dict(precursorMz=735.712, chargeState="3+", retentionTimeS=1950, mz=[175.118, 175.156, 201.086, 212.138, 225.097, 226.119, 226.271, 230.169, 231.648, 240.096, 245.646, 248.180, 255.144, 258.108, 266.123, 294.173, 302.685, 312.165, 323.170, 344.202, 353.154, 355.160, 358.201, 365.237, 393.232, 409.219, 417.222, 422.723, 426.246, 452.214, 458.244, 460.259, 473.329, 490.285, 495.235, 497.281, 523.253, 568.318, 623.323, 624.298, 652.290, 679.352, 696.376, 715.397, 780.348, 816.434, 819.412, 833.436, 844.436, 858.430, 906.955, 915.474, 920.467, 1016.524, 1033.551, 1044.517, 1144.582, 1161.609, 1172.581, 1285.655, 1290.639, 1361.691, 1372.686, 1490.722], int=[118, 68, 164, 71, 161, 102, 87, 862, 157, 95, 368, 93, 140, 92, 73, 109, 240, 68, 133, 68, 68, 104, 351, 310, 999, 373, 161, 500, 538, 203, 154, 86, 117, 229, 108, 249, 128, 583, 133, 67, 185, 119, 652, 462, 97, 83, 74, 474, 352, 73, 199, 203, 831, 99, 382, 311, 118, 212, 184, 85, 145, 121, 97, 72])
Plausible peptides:
#1 [+229.1629]-YPPQEAEQLSHQAAPGPR: firm
Molecular formula: C94[13C]4H150N27[15N]O30
Bonds covered: 14 of 17
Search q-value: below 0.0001
From protein: ATP-dependent DNA helicase Q4 (RECQL4, O94761)
Position in protein: 877-894
Order not shown by the fragments: P3-Q4, P15-P17
Matched peaks:
- 175.118: y1+
- 201.086: EA internal
- 225.097: SH internal
- 226.119: PQ internal
- 230.169: tag ion
- 240.096: QE-H2O internal
- 255.144: y2-NH3+
- 258.108: QE internal
- 266.123: HQ internal
- 312.165: y3-NH3+
- 323.170: PPQ internal
- 353.154: SHQ internal
- 355.160: PQE internal
- 365.237: a1+
- 393.232: b1+
- 409.219: y4-NH3+
- 417.222: y8++
- 426.246: y4+
- 452.214: PPQE internal
- 490.285: b2+
- 497.281: y5+
- 523.253: PPQEA internal
- 568.318: y6+
- 652.290: PPQEAE internal
- 679.352: y7-NH3+
- 696.376: y7+
- 715.397: b4+
- 819.412: b12++
- 833.436: y8+
- 844.436: b5+
- 858.430: y16++
- 906.955: y17++
- 915.474: b6+
- 920.467: y9+
- 1016.524: y10-NH3+
- 1033.551: y10+
- 1044.517: b7+
- 1144.582: y11-NH3+
- 1161.609: y11+
- 1172.581: b8+
- 1285.655: b9+
- 1361.691: y13+
- 1372.686: b10+
- 1490.722: y14+

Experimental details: The analysed material came from Homo sapiens. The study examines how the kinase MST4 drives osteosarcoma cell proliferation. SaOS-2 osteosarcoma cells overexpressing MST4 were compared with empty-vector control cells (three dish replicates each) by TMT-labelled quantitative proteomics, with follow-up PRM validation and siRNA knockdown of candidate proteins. Conditions of this sample: strain: SaOS-2; material: osteosarcoma cells; tmt mix: MST4 overexpression and empty vector control, three replicates each. The protease here was trypsin. Instrument: Orbitrap Fusion (fragmentation by HCD).